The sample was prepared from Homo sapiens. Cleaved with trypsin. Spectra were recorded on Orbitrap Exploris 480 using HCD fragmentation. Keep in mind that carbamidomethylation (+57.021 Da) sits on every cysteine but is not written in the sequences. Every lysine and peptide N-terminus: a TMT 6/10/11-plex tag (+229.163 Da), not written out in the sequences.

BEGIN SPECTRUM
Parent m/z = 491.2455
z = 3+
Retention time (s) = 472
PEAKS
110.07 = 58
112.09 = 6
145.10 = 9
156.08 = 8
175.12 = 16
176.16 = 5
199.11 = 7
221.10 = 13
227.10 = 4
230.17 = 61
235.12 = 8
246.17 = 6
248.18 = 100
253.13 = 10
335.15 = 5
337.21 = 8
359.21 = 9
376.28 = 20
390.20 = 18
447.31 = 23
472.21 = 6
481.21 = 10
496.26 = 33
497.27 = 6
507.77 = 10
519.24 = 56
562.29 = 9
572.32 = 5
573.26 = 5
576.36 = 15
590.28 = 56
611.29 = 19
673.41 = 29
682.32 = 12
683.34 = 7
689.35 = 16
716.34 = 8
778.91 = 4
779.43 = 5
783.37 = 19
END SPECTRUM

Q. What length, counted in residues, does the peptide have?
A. The peptide has 11 residues.

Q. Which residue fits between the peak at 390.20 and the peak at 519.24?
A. A gap of 129.04 fits glutamate (E), residue mass 129.04.

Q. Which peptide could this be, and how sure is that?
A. CEAVTADSRPH (prob. 99%)

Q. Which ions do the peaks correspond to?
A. y1 at 156.08, y2 at 253.13, y4 at 496.26, y5 at 611.29, y6 at 682.32, y7 at 783.37, b1 at 390.20, b2 at 519.24, b3 at 590.28, b4 at 689.35, y2-18 at 235.12, a3 at 562.29, H immonium at 110.07, R-17 immonium at 112.09, tag ion at 230.17

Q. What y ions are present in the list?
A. y1, y2, y4, y5, y6 and y7.

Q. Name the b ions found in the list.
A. b1, b2, b3 and b4.

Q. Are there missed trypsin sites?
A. Missed cleavages: none.

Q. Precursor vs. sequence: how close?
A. From the calculated m/z, 491.2435, an error of +4.0 ppm follows.